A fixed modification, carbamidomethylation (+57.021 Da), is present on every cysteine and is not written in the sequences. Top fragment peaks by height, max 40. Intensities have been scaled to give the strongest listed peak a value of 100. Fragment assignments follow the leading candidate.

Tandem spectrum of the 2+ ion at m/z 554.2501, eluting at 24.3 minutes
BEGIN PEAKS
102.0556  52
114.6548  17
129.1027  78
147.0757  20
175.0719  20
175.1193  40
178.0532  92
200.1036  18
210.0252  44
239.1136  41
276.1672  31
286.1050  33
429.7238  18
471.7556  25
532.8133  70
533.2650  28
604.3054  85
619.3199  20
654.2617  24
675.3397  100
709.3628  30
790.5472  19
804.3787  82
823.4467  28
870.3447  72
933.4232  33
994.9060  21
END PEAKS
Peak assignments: y(6) 675.3397, y(5) 604.3054, y(7) 804.3787, imm E 102.0556, y(1) 175.1193, y(8) 933.4232, b(3)-H2O 286.1050, y(2) 276.1672, y(4) 533.2650, b(2) 175.0719, a(2) 147.0757, int. AQ 200.1036
Proposed peptide: SSEEAAQETR (high)
PTMs: none
Monoisotopic mass: 1106.4840 Da
Backbone bonds with an ion: 7 of 9
Measured neutral mass: 1106.486 Da
Residues the ladder does not order: Q7-E8

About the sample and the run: Peptides were generated by digestion with trypsin. Peptides were fragmented with HCD and the spectra were recorded on Q Exactive.